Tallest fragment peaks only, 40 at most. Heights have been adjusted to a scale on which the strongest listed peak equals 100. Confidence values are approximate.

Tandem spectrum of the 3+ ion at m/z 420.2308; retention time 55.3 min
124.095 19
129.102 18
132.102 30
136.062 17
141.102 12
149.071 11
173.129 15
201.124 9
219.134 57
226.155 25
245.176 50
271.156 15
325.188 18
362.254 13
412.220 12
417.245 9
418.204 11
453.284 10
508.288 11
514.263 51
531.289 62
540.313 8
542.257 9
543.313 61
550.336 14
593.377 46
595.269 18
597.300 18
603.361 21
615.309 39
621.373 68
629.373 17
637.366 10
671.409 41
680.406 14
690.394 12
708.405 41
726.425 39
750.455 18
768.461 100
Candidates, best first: {"REIDTLNERL": 0.99}
Modifications: none; Formula: C52H91N17O19; Mass error: +2.3 ppm; Intensity explained: 20%; Cleavages seen: 5 of 9; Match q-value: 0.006; Taxon: Homo sapiens; Order taken from the database: R1-D4, E8-R9
Interpreted peaks: 132.102 (y1), 417.245 (y3), 514.263 (b4), 531.289 (y4), 597.300 (b5-18), 615.309 (b5)

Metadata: The sample was taken from Homo sapiens. Recorded for this sample: material: primary tumor tissue (colon); clinical group: colorectal adenocarcinoma; extract: HLA class I peptides (W6/32 immunoprecipitation). The samples were not digested with a protease. The data come from Orbitrap Ascend.